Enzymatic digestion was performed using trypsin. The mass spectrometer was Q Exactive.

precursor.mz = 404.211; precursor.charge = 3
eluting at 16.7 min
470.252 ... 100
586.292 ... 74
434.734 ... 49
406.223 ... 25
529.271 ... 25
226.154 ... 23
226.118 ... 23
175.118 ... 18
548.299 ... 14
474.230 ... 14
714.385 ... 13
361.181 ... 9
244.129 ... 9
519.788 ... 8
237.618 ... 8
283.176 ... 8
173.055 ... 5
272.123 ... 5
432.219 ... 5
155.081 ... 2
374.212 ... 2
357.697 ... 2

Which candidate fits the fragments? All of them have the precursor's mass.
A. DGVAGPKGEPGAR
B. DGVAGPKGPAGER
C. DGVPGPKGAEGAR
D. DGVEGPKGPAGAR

Answer: B

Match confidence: 0.99
Marked peaks: y10++ = 470.252; y6 = 586.292; y9++ = 434.734; y8++ = 406.223; y5 = 529.271; PK internal = 226.154; AGP internal = 226.118; y1 = 175.118; y12++ = 548.299; y7 = 714.385; y3 = 361.181; a3 = 244.129; y11++ = 519.788; GPK internal = 283.176; b2 = 173.055; b3 = 272.123; y4 = 432.219; GP internal = 155.081; y7++ = 357.697